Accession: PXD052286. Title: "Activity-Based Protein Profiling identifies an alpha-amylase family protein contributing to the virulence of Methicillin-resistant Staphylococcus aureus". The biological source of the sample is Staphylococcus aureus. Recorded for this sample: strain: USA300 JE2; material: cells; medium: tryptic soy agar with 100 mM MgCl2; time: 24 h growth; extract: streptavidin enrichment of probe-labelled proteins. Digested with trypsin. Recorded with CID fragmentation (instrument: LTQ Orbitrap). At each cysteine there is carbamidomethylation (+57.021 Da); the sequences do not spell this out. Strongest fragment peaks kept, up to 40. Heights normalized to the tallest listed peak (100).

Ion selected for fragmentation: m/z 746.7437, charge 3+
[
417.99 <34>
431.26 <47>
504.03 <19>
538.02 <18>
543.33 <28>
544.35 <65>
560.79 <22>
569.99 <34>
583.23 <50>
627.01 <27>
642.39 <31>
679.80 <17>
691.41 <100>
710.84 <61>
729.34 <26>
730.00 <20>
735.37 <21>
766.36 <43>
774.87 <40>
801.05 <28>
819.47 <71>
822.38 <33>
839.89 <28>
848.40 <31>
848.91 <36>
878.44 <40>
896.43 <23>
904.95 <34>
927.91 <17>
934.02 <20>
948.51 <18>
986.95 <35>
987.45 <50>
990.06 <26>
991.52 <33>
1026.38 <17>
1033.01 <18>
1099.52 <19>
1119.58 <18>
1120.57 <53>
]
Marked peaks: [(543.33, "y5"), (642.39, "y6 +V"), (819.47, "y15^2"), (990.06, "y18^2 +LID")]
Candidates, best first:
1. MQLIDSEIKEPQAIVVAPTR: 60%
Precursor neutral mass: 2237.209 Da